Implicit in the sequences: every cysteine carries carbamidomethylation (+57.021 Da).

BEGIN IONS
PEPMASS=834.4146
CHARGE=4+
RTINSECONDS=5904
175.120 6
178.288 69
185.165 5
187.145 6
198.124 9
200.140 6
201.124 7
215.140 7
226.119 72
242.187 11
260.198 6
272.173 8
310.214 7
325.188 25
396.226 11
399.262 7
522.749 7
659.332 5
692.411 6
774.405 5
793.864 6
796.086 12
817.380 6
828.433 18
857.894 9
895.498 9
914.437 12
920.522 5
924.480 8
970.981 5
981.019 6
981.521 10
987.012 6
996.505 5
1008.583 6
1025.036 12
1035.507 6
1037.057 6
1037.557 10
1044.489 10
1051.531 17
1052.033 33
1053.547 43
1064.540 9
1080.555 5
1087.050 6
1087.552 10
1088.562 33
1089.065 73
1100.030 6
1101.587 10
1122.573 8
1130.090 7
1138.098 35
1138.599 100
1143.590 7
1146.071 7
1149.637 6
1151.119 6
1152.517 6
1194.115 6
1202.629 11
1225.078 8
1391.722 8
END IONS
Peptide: IVYDPSVISYEQLLQVFWENHDPAQGMR
Est. probability: 90%
Alternatives: -
PTMs: none; Chemical formula: C152H224N38O45S; Theoretical neutral mass: 3333.6128 Da; Share of listed intensity explained: 6%; From protein: Peptide methionine sulfoxide reductase MsrA (msrA, Q8XCG3); Measured neutral mass: 3333.629 Da; Residues whose order the peaks leave open: I1-V7, I8-Q12, V16-D22, P23-M27
Peak labels:
mz,ion
175.120,y1
185.165,a2
659.332,y6
774.405,b7
793.864,y13 2+
857.894,y14 2+
914.437,y15 2+
970.981,y16 2+

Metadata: The biological source of the sample is Escherichia coli. The enzyme used for digestion was trypsin. Fragmentation was carried out by HCD, with Orbitrap Fusion Lumos as the instrument.